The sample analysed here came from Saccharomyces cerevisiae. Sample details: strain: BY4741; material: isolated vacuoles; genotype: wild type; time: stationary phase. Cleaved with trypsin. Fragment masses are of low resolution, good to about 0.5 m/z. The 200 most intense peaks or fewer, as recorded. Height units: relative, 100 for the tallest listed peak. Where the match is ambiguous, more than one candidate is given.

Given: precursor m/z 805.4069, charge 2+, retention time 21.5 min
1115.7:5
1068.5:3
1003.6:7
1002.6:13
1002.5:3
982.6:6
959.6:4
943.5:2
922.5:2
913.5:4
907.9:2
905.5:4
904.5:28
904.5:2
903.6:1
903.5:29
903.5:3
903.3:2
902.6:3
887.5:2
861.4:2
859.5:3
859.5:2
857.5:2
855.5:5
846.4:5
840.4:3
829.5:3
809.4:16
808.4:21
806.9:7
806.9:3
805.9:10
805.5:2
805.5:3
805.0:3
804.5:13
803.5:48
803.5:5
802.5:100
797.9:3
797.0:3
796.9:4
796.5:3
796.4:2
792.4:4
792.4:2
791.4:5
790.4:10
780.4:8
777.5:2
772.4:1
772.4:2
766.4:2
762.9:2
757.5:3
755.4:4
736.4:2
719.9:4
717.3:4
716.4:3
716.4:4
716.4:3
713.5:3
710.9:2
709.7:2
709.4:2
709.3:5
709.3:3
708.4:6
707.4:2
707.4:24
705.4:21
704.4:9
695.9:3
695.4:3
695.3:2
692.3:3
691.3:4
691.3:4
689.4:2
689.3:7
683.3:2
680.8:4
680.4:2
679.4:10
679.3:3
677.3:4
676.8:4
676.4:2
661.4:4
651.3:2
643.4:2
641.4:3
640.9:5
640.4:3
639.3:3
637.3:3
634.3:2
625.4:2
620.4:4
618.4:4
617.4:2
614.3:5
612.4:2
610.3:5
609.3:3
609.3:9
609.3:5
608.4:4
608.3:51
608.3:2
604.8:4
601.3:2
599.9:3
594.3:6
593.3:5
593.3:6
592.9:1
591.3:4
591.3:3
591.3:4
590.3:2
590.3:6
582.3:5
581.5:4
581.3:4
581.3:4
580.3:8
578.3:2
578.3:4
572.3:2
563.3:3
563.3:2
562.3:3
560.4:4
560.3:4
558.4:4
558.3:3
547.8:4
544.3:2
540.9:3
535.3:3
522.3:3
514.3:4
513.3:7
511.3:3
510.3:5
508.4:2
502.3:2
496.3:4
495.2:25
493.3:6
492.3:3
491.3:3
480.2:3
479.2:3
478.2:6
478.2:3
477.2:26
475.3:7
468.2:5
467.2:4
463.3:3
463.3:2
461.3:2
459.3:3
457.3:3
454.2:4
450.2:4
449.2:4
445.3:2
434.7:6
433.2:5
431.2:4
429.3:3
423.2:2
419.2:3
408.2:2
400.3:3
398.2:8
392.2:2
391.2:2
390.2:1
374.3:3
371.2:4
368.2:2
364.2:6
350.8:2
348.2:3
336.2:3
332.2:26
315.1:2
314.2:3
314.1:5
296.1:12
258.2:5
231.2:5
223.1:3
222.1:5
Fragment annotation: 802.5 y7; 608.3 b5 or y5; 903.5 y8; 477.2 b4-18; 332.2 b3; 495.2 b4; 707.4 b6; 808.4 b7; 705.4 y6; 1002.6 y9; 790.4 b7-18; 679.4 a6; 398.2 y3; 580.3 a5; 689.3 b6-18; 1003.6 y9 M+1; 314.1 b3-18; 1115.7 y10; 791.4 b7-18 M+1; 803.5 y7 M+1; 467.2 a4; 496.3 b4 M+1; 478.2 b4-18 M+1
Leading candidate: DESYLVTPPPLHIE
Reliability: 99%
Mods: none
Intensity explained: 37%
Bonds covered: 7 of 13
Protein match: Oxysterol-binding protein homolog 4 (KES1, P35844)
Order taken from the database: D1-S3, P9-L11, H12-E14